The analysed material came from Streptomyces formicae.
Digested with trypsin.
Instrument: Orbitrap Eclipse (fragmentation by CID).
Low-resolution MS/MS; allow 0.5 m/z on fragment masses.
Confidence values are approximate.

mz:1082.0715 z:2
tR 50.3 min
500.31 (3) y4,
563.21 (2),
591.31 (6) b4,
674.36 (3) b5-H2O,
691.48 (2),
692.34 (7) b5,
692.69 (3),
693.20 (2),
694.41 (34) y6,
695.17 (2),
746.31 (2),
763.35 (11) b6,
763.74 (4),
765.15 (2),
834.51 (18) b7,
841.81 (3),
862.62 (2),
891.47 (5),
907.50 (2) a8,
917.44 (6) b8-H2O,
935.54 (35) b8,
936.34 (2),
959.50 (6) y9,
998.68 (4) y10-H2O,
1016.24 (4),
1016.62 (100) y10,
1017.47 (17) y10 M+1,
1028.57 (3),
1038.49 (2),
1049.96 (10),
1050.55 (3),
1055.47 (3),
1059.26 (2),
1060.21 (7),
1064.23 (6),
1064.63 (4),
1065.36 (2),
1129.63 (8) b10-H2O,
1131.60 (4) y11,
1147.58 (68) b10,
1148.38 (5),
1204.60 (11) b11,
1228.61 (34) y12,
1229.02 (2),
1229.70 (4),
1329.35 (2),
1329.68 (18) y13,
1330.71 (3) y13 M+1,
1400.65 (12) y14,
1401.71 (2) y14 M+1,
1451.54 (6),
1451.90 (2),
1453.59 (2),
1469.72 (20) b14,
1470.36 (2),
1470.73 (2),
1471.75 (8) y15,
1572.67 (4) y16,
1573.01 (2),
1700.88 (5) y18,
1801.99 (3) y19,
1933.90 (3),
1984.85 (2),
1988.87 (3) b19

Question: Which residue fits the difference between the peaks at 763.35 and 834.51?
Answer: For a gap of 71.16, the match is alanine (A), with residue mass 71.04.

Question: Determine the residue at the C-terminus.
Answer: R (arginine).

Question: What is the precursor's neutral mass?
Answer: 2162.128 Da [(m/z − 1.00728) × 2].

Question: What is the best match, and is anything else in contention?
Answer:
  [TMTpro]-GTGATAATPDGPPAPPPVER - 0.99